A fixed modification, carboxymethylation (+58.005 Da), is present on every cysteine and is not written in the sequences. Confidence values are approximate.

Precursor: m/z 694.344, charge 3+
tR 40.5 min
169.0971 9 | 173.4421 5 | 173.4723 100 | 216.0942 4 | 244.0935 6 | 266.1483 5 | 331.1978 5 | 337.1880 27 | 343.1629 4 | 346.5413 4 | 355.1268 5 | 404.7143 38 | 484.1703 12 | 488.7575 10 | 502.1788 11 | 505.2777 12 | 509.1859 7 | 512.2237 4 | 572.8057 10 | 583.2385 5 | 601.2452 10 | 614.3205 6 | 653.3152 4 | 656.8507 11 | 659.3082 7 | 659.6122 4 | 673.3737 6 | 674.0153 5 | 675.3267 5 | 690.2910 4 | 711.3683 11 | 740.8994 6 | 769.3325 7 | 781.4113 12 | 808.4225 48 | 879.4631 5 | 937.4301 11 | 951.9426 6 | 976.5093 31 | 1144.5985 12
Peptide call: EENEVPAPAPAPAPPPGEPSK (0.99)
Mods: none
Chemical formula: C92H141N23O32
Monoisotopic mass: 2080.0113 Da
Intensity explained: 66%
Cleavages seen: 10 of 20
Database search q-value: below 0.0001
Fragment matches:
169.10 int PA
244.09 int EN
266.15 int PAP
331.20 y3
337.19 int PAPA
343.16 int NEV
355.13 b3-H2O
404.71 y8++
484.17 b4-H2O
488.76 y10++
502.18 b4
505.28 int PAPAPA
572.81 y12++
583.24 b5-H2O
601.25 b5
614.32 y6
656.85 y14++
711.37 y7
740.90 y16++
769.33 b7
781.41 y17-H2O++
808.42 y8
879.46 y9
937.43 b9
976.51 y10
1144.60 y12

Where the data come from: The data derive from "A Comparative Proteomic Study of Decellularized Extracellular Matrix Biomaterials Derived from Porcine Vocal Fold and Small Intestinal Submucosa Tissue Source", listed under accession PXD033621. Organism: Sus scrofa. The sample: material: vocal fold; treatment: native (not decellularized). Proteins were digested with trypsin. Spectrometer: Orbitrap Fusion.